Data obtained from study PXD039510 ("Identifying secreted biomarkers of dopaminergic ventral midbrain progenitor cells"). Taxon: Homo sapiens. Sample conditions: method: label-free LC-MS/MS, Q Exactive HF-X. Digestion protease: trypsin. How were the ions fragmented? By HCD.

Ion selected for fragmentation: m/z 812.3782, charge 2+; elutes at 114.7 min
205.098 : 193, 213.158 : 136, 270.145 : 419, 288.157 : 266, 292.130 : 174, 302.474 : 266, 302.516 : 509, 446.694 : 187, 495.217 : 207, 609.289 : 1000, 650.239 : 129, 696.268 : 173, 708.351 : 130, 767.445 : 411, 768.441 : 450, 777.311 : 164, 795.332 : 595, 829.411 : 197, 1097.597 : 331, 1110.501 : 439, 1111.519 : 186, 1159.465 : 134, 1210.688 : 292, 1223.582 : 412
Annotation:
  205.098 y1
  292.130 y2
  829.411 y7
  696.268 b7
  795.332 b8
  446.694 b9(2+)
  495.217 b10(2+)
  777.311 b8-18
Proposed peptides:
1) EAGGHDEVPPPVFSW (prob. 90%)
Mods: none
Calculated mass: 1622.7365 Da
Precursor error: +3.3 ppm
Cleavages seen: 6 of 14
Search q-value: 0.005
Neutral mass: 1622.742 Da
Residues the ladder does not order: E1-E7, P11-F13